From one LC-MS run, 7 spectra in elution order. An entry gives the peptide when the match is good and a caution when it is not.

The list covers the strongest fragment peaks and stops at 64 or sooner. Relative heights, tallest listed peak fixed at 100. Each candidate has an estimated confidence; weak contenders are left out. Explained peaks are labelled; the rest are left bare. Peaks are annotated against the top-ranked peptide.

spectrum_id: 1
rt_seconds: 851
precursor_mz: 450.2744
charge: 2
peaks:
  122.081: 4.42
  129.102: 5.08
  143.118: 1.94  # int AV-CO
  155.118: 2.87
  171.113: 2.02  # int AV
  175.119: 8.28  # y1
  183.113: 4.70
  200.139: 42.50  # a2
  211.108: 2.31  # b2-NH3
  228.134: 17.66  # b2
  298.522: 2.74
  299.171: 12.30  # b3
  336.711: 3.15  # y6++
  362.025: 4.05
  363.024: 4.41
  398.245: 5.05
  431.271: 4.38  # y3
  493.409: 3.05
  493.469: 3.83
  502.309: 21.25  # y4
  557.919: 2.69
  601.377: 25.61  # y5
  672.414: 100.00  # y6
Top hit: NIAVAQKR
Posterior probability: 90%
Also possible: n/a
Theoretical neutral mass: 898.5348 Da
Error: -0.7 ppm
From protein: ATP-dependent RNA helicase (SS50377_14215, V6LN47)

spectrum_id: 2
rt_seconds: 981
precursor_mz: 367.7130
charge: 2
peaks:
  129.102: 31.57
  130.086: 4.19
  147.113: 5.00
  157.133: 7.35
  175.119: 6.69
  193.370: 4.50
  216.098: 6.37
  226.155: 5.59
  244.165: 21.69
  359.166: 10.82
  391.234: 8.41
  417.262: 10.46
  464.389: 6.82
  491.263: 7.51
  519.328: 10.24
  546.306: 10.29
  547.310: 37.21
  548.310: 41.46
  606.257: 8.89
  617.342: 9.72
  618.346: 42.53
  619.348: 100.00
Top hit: no reliable match

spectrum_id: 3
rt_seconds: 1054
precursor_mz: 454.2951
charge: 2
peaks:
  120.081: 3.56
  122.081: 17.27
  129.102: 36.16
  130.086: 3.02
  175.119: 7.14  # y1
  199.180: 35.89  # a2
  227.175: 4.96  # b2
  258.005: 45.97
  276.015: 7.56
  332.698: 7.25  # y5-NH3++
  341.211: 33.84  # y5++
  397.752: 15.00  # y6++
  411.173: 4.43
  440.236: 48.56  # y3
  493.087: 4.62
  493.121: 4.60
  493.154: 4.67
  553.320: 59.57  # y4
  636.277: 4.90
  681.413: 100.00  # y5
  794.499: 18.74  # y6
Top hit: IIKIHQR
Posterior probability: 90%
Also possible: n/a
Theoretical neutral mass: 906.5763 Da
Error: -0.7 ppm
From protein: phosphopyruvate hydratase (SS50377_18523, V6LEX0)

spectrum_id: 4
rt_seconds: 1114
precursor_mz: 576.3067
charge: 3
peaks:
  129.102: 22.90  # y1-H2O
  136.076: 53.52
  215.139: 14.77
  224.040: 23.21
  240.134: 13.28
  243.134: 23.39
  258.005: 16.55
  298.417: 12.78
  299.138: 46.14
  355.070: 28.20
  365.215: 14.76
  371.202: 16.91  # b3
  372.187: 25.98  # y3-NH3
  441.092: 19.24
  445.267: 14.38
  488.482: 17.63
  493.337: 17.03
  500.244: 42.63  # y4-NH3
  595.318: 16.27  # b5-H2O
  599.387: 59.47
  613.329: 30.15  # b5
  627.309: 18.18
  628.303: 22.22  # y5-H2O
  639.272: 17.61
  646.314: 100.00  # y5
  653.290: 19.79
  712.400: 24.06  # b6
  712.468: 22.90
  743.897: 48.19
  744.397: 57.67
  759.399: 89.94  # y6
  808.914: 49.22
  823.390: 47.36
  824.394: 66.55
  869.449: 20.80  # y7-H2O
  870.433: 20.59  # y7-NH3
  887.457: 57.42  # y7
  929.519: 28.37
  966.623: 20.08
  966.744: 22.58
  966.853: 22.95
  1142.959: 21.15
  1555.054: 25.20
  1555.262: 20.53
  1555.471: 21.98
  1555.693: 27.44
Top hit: NQKIEVQQIEQQNK
Posterior probability: 90%
Also possible: n/a
Theoretical neutral mass: 1725.9010 Da
Error: -1.6 ppm
From protein: Uncharacterized protein (SS50377_16312, V6LI58)

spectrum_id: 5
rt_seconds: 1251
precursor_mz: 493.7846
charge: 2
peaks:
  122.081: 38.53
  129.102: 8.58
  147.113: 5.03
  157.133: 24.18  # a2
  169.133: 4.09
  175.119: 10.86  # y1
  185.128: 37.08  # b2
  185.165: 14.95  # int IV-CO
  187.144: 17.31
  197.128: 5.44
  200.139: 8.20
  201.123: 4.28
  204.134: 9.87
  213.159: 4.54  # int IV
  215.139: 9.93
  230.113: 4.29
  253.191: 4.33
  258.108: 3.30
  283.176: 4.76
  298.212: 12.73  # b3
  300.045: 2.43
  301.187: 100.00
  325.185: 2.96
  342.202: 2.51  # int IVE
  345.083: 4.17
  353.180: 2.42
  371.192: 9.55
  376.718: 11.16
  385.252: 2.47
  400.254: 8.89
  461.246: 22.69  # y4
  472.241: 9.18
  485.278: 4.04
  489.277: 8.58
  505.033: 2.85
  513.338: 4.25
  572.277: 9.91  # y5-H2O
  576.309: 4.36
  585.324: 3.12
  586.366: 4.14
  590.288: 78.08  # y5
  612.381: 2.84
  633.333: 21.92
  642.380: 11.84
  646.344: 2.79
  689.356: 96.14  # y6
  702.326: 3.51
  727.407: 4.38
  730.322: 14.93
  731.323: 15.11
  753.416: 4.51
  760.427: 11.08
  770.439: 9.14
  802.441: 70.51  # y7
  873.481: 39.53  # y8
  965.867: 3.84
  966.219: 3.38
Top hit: IAIVETNAR
Posterior probability: 98%
Also possible: n/a
Theoretical neutral mass: 985.5556 Da
Error: -1.0 ppm
From protein: MYND-type domain-containing protein (SS50377_12340, V6LSQ4)

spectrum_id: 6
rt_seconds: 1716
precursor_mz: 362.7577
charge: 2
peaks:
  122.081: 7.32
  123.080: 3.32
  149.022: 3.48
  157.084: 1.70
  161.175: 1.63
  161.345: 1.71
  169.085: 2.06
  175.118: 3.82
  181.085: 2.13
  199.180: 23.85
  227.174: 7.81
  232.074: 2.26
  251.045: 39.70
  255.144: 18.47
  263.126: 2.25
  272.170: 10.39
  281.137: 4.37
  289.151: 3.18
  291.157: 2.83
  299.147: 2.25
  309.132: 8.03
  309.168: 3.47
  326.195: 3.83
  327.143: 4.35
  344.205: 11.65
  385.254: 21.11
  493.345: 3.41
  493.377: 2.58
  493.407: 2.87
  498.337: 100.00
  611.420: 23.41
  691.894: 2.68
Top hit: no confident match

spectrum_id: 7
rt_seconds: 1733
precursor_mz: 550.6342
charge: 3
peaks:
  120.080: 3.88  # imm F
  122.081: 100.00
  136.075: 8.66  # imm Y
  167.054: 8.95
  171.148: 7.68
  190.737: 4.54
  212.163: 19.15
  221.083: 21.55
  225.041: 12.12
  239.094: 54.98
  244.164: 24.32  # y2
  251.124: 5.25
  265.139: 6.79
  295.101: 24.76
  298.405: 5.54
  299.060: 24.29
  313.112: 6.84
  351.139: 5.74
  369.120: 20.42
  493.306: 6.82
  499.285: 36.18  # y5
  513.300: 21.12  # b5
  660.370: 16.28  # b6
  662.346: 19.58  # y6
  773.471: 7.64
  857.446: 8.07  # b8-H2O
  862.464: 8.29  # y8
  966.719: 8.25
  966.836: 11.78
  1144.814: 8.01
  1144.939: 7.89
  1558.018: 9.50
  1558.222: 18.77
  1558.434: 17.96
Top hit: KAAELFQSLYPSAPK
Posterior probability: 90%
Also possible: n/a
Theoretical neutral mass: 1648.8825 Da
Error: -1.0 ppm
From protein: L-serine dehydratase (SS50377_13052, V6M151)

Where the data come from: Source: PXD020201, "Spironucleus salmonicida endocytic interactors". Derived from Spironucleus salmonicida. Recorded for this sample: extract: native anti-HA co-immunoprecipitation eluate. The proteins were cleaved with trypsin. For these measurements the instrument was Orbitrap Fusion Lumos.